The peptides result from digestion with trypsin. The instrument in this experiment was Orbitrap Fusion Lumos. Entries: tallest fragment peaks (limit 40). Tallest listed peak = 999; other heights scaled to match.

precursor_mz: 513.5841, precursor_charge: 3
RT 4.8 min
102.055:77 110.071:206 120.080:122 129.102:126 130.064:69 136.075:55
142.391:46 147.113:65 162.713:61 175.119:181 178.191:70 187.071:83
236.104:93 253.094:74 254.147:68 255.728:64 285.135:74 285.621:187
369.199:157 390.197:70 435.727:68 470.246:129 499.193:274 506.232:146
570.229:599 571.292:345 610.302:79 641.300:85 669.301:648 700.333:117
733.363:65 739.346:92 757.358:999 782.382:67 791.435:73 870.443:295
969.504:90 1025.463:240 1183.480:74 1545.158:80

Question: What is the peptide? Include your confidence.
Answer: HDM[Oxidation]VAVLGETTGHR (high, 99%)

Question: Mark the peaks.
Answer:
102.055 → imm E
110.071 → imm H
175.119 → y1
187.071 → internal-GE
253.094 → b2
285.621 → b5²⁺
369.199 → y3
435.727 → y8²⁺
470.246 → y4
499.193 → b4
506.232 → b5-CH4SO
570.229 → b5
571.292 → y5
669.301 → b6
700.333 → y6
739.346 → y7-H2O
757.358 → y7
782.382 → b7
870.443 → y8
969.504 → y9